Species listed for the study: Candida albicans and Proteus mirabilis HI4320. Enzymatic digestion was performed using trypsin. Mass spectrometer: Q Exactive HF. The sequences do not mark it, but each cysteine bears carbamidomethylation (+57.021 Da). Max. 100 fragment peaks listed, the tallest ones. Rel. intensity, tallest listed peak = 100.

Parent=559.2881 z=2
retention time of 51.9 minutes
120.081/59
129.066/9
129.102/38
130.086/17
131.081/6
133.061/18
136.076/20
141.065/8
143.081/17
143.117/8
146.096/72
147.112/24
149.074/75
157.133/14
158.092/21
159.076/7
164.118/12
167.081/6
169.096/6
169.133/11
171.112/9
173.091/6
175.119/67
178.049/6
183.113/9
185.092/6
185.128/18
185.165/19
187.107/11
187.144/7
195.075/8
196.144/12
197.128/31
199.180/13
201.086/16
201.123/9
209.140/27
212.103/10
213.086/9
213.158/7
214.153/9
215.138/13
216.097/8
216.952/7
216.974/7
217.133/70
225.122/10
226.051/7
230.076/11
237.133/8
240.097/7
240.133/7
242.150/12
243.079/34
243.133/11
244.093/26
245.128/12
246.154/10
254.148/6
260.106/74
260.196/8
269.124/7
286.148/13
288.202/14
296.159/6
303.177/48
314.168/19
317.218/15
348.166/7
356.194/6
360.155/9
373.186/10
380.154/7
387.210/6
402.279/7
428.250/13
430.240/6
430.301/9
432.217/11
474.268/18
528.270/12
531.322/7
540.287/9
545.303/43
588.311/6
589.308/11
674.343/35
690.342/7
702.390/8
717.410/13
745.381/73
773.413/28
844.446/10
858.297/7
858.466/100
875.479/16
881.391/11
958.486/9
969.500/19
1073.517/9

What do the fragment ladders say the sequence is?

With a charge of 2+, the precursor at m/z 559.2881 amounts to 1116.562 Da as a neutral molecule.

Start at 19.018 (water plus a proton) and follow the y series from the C-terminus:
y1 175.119: +156.101 = R
y2 303.177: +128.058 = Q
y3 432.217: +129.040 = E
y4 545.303: +113.086 = L/I
y5 674.343: +129.040 = E
y6 745.381: +71.038 = A
y7 858.466: +113.085 = L/I
From: last y ion; to: whole peptide (MH+); difference: 259.10 = tentatively C(+57.02) + V, or M + Q, order unknown

We read the b series from the N-terminus, starting from a proton (1.007):
b2 260.106: +259.099 = tentatively C(+57.02) + V, or M + Q, order unknown
b3 373.186: +113.080 = L/I

Sequence with mass gaps: [259.099 Da]LAELEQR. Mass does not tell L from I, so L stands for either.

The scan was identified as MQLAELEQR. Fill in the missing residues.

MQ accounts for the 259.099 gap (calc. 259.099).
The peptide's calculated mass is 1116.560 Da.

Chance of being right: 99%
Interpreted peaks: y1-NH3 = 158.092; y1 = 175.119; b2-NH3 = 243.079; b2 = 260.106; y2-NH3 = 286.148; LAE-H2O internal = 296.159; y2 = 303.177; LAE internal = 314.168; b3 = 373.186; y3 = 432.217; y4 = 545.303; y5 = 674.343; y6 = 745.381; y7 = 858.466; y8-NH3 = 969.500